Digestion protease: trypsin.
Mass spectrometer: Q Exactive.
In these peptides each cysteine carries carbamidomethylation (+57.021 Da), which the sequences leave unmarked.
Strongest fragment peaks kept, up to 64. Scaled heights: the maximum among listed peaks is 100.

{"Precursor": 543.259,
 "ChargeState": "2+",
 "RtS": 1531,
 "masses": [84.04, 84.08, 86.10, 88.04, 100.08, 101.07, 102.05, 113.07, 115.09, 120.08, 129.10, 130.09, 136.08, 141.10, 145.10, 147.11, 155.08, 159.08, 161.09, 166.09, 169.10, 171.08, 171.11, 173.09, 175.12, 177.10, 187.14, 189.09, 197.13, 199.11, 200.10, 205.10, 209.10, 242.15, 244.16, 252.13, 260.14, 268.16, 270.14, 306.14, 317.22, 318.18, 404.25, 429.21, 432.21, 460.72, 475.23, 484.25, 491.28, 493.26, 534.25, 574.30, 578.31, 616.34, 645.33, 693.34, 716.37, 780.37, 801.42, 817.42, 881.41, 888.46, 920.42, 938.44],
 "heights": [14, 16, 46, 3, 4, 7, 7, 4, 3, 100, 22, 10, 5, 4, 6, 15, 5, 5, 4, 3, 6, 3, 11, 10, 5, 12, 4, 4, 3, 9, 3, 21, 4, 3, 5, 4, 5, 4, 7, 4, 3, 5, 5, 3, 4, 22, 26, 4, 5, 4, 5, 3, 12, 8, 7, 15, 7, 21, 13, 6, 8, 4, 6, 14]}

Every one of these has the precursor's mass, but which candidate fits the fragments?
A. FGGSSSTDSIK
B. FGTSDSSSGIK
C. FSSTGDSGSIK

B
In terms of matched b and y ions, the counts are 4 for A, 11 for B and 4 for C.

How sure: confident, 99%
Annotated peaks:
84.08,immonium K-NH3
86.10,immonium L/I
88.04,immonium D
120.08,immonium F
129.10,y1-H2O
130.09,y1-NH3
147.11,y1
159.08,GT internal
161.09,TS-CO internal
171.08,TS-H2O internal
171.11,GI internal
177.10,a2
189.09,TS internal
205.10,b2
306.14,b3
317.22,y3
404.25,y4
432.21,y9-H2O^2+
460.72,y10-H2O^2+
491.28,y5
534.25,p-H2O^2+
578.31,y6
693.34,y7
780.37,y8
881.41,y9
920.42,y10-H2O
938.44,y10
Probable second peptide in the scan: TPATAAVPCAK (2+, m/z 543.78): b2 199.11, b3 270.14, y4 475.23, y5 574.30, y6 645.33, y7 716.37, y8 817.42, y9 888.46